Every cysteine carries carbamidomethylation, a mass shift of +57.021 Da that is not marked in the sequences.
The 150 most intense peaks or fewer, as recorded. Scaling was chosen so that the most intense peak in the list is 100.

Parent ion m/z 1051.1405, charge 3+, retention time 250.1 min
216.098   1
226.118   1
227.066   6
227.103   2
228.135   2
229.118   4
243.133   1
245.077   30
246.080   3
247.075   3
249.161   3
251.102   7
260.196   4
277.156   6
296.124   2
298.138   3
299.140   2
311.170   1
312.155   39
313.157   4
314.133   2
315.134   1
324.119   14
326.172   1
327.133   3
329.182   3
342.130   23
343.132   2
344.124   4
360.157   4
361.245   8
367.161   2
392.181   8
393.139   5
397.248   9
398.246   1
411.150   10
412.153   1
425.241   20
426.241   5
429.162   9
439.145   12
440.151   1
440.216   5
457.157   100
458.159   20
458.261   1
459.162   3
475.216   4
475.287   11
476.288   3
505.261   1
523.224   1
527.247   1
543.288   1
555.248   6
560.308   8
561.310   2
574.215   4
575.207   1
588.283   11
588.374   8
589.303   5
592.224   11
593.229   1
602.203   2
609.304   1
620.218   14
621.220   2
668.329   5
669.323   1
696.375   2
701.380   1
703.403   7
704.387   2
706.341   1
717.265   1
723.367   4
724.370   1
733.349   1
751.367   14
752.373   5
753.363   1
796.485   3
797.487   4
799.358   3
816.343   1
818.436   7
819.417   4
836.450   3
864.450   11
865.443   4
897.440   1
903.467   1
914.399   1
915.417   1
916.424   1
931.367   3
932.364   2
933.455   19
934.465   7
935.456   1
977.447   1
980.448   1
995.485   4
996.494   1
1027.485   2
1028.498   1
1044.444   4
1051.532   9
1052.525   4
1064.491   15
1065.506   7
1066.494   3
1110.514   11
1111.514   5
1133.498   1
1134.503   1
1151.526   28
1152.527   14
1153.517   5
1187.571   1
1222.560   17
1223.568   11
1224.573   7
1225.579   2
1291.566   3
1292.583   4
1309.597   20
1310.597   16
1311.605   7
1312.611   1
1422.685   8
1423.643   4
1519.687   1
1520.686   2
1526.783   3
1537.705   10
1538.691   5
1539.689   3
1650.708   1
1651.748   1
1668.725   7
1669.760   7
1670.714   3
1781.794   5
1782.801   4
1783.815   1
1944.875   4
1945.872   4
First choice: (pyro)-QTEDYPVDLYYLMDLSASMDDDLNTIK, probability 99%
Modifications: cyclisation to pyroglutamate on the N-terminus
Chemical formula: C138H207N29O51S2
Monoisotopic mass: 3150.3937 Da
Error: +1.9 ppm
Explained intensity: 74%
Bond coverage: 24 of 26
Protein match: Integrin beta-6 (ITGB6, P18564)
Position in protein: 127-153
Organism: Homo sapiens
Precursor neutral mass: 3150.400 Da
Order not shown by the fragments: Y11-L12, I26-K27
Assignments: NT internal at 216.098 | ED-H2O internal at 227.066 | LN internal at 228.135 | DL internal at 229.118 | ED internal at 245.077 | ED internal 13C at 246.080 | MD internal at 247.075 | LY-CO internal at 249.161 | y2 at 260.196 | LY internal at 277.156 | YY-CO internal at 299.140 | LNT-H2O internal at 311.170 | PVD internal at 312.155 | PVD internal 13C at 313.157 | a3 at 314.133 | b3-H2O at 324.119 | YY internal at 327.133 | LNT internal at 329.182 | b3 at 342.130 | b3 13C at 343.132 | LMD internal at 360.157 | y3 at 361.245 | DLY internal at 392.181 | PVDL internal at 425.241 | PVDL internal 13C at 426.241 | a4 at 429.162 | b4-H2O at 439.145 | b4-H2O 13C at 440.151 | LYY internal at 440.216 | b4 at 457.157 | b4 13C at 458.159 | y4-NH3 at 458.261 | b4 13C2 at 459.162 | DYPV internal at 475.216 | y4 at 475.287 | y4 13C at 476.288 | YLMD internal at 523.224 | DLYY internal at 555.248 | y5 at 588.374 | a5 at 592.224 | a5 13C at 593.229 | b5-H2O at 602.203 | b5 at 620.218 | b5 13C at 621.220 | y6 at 703.403 | b6 at 717.265 | PVDLYY internal at 751.367 | PVDLYY internal 13C at 752.373 | b7 at 816.343 | y7 at 818.436 | y8-NH3 at 916.424 | b8 at 931.367 | b8 13C at 932.364 | y8 at 933.455 | y8 13C at 934.465 | y25+++ at 980.448 | b9 at 1044.444 | y9 at 1064.491 | y10-H2O at 1133.498 | y10-H2O 13C at 1134.503 | y10 at 1151.526 | y10 13C at 1152.527 | y11 at 1222.560 | y11 13C at 1223.568 | y11 13C2 at 1224.573 | y11 13C3 at 1225.579 | y12-H2O at 1291.566 | y12-NH3 at 1292.583 | y12 at 1309.597 | y12 13C at 1310.597 | y12 13C2 at 1311.605 | y12 13C3 at 1312.611 | y13 at 1422.685 | y14-H2O at 1519.687 | y26++ at 1520.686 | y14 at 1537.705 | y15 at 1668.725 | y17 at 1944.875 | y17 13C at 1945.872

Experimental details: The sample originates from Homo sapiens. The protease used was trypsin. For these spectra the fragmentation method was HCD.